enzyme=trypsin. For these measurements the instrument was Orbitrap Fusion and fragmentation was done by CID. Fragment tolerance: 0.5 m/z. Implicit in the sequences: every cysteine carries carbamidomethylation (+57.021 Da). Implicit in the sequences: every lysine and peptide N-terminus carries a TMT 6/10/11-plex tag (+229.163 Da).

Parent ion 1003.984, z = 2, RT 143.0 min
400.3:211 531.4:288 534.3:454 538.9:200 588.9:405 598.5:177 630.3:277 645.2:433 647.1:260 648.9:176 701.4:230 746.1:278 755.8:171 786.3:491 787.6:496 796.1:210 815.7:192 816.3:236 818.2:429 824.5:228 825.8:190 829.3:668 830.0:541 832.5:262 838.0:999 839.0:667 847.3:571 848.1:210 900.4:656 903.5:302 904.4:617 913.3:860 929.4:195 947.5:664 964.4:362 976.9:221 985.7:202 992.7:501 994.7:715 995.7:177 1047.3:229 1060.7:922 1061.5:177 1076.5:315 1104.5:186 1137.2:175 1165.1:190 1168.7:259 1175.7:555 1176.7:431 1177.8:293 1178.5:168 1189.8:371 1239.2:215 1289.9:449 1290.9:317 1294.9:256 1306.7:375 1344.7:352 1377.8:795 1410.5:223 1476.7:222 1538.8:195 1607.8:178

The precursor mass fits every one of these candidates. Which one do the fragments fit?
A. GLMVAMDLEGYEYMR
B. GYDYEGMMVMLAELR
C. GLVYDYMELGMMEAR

Answer: A
Matched b and y fragment ions: 16 for A, 1 for B and 3 for C.

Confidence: almost certain, 99%
Annotated peaks: b2 (400.3) | b3 (531.4) | y4 (598.5) | b4 (630.3) | b5 (701.4) | y6 (818.2) | b6 (832.5) | y7-H2O or b7-H2O (929.4) | y7 (947.5) | y8 or b8 (1060.7) | y9 (1175.7) | y9 iso1 (1176.7) | b9 (1189.8) | y10 (1306.7) | y11 (1377.8) | y12 (1476.7) | b12 (1538.8) | y13 (1607.8)